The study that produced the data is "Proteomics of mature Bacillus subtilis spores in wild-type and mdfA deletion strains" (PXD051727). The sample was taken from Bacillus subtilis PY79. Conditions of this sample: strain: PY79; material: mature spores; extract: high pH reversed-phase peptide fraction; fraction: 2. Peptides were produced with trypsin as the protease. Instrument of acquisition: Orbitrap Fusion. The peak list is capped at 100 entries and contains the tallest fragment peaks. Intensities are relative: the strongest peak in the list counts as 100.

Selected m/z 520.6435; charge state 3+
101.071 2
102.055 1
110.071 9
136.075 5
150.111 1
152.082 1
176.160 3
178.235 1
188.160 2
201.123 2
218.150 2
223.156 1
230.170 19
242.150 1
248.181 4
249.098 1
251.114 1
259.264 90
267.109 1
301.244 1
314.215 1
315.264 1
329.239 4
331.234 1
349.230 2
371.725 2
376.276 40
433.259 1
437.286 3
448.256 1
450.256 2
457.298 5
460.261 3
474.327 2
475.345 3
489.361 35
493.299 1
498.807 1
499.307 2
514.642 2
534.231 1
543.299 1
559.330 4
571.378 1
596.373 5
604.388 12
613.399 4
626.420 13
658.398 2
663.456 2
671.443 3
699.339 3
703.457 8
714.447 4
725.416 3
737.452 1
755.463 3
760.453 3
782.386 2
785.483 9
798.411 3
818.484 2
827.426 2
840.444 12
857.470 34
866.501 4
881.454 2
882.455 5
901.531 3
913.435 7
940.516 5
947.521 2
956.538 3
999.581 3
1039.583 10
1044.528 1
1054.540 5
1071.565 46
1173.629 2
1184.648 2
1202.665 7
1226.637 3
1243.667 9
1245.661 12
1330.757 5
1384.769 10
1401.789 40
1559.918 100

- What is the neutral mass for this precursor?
  1558.909 Da, where the mass equals 3 times (m/z − 1.00728).

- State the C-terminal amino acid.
  Residue: lysine (K).

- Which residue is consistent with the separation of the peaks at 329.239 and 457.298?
  The gap amounts to 128.059; the matching residue is glutamine (Q) at residue mass 128.059.

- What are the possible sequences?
  (tmt)-VQREDVDIK(tmt)
Probability correct: 99%

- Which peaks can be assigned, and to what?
  376.276: y1 | 489.361: y2 | 604.388: y3 | 703.457: y4 | 818.484: y5 | 947.521: y6 | 329.239: b1 | 457.298: b2 | 613.399: b3 | 371.725: b4^2+ | 857.470: b5 | 956.538: b6 | 1071.565: b7 | 1184.648: b8 | 596.373: b3-NH3 | 725.416: b4-NH3 | 840.444: b5-NH3 | 1054.540: b7-NH3 | 301.244: a1 | 514.642: parent-H2O^3+ | 1559.918: parent | 101.071: immonium Q | 102.055: immonium E | 230.170: cleaved tag

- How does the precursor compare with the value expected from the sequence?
  Calc. m/z 520.6434, error +0.1 ppm.